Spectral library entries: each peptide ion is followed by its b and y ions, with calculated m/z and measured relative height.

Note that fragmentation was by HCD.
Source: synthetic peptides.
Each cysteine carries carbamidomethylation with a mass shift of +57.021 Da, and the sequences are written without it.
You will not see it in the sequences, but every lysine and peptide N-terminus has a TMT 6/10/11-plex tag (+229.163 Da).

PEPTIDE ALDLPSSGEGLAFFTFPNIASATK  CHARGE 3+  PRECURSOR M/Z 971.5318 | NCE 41
[642.402:100] "b4"
[529.318:92] "b3"
[1030.609:38] "y8"
[1156.605:38] "b10"
[706.430:35] "y5"
[635.393:34] "y4"
[477.323:25] "y2"
[376.276:23] "y1"
[548.361:17] "y3"
[826.487:17] "b6"
[913.519:12] "b7"
[301.207:10] "b1"
[1099.583:10] "b9"
[414.291:9] "b2"
[819.514:9] "y6"
[1269.689:9] "b11"
[970.541:8] "b8"
[1340.726:7] "b12"
[933.557:6] "y7"
[739.455:5] "b5"
[1177.678:5] "y9"
[1278.725:4] "y10"
[1487.794:2] "b13"
[1425.794:1] "y11"

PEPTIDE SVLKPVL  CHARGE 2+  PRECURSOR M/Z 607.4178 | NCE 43
[443.810:100] "b4++"
[416.271:95] "b2"
[529.355:87] "b3"
[317.202:73] "b1"
[685.481:33] "y4"
[541.871:31] "b6++"
[328.223:16] "y3"
[231.170:13] "y2"
[798.565:11] "y5"
[897.633:10] "y6"
[492.336:9] "b5++"
[886.613:5] "b4"

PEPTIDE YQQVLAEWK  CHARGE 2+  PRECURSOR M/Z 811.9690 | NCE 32
[562.355:100] "y2"
[748.419:90] "b4"
[875.519:86] "y5"
[649.351:85] "b3"
[1061.583:83] "b7"
[762.435:75] "y4"
[861.503:73] "b5"
[376.276:63] "y1"
[393.234:63] "b1"
[932.540:59] "b6"
[521.292:56] "b2"
[691.398:51] "y3"
[974.587:45] "y6"
[1230.704:41] "y8"
[1102.646:33] "y7"
[1247.662:18] "b8"

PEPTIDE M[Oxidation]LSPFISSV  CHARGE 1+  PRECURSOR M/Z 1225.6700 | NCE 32
[577.322:100] "b3"
[377.206:56] "b1"
[490.290:51] "b2"
[821.443:41] "b5"
[649.356:36] "y6"
[934.527:33] "b6"
[1021.559:13] "b7"
[736.388:8] "y7"
[405.234:6] "y4"
[1108.591:5] "b8"
[205.118:3] "y2"